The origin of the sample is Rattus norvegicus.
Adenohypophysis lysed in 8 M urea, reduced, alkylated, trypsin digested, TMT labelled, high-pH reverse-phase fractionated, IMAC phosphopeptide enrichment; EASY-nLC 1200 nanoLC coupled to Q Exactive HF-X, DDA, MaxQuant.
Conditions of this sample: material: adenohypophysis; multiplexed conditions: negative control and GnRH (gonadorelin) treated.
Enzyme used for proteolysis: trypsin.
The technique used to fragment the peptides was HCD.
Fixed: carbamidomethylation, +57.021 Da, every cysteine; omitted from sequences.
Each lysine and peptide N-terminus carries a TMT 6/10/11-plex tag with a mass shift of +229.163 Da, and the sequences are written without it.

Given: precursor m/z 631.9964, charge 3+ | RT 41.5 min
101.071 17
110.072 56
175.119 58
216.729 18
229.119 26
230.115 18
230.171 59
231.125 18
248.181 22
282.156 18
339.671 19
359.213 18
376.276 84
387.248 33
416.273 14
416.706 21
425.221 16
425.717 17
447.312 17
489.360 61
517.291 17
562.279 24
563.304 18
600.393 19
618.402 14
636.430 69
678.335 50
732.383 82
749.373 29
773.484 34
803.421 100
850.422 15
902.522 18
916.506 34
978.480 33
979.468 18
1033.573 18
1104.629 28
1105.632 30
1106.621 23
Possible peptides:
#1 SVM(+15.99)DATQIAGLNCLR - 99%
Elemental formula: C75[13C]4H137N22[15N]O26S2; Theoretical neutral mass: 1892.9651 Da; Mass error: +1.2 ppm; Share of listed intensity explained: 41%; Bonds covered: 10 of 14; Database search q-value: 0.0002; Protein match: Heat shock 70 kDa protein 4 (Hspa4, O88600); Location: 155-169
Matched peaks: 101.071 [Imm-Q] | 175.119 [y1] | 230.171 [tag ion] | 416.273 [b2] | 562.279 [y4] | 563.304 [b3] | 678.335 [b4] | 732.383 [y6] | 749.373 [b5] | 803.421 [y7] | 850.422 [b6] | 916.506 [y8] | 978.480 [b7]